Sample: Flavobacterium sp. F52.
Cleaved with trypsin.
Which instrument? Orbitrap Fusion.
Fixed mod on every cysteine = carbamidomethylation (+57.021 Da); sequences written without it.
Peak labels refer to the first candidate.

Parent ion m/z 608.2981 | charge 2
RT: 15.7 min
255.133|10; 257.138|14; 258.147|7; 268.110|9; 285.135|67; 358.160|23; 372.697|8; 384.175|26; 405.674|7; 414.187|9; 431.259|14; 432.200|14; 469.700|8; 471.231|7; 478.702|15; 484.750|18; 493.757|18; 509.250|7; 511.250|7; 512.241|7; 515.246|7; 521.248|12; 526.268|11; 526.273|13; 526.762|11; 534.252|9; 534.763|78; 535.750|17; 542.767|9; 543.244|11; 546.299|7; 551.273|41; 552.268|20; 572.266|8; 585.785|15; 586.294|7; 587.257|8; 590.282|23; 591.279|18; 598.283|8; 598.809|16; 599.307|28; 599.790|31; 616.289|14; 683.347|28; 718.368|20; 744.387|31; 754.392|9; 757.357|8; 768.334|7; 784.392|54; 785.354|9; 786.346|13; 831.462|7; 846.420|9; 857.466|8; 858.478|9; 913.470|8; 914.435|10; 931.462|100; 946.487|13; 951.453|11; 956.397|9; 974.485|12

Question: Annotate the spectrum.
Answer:
257.138	a2
285.135	b2
414.187	b3-H2O
431.259	y4
432.200	b3
469.700	b8-H2O^2+
478.702	b8^2+
534.763	y9^2+
683.347	y6
784.392	y7
914.435	y8-NH3
931.462	y8
956.397	b8

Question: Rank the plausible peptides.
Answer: FHFTHDNGIK
Conf.: high
Also possible: none

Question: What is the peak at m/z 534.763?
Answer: m/z 534.763 is labelled y9^2+, which refers to the last 9 residues (HFTHDNGIK), charge 2+.

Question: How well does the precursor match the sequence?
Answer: Calculated m/z: 608.2989; error: -1.3 ppm.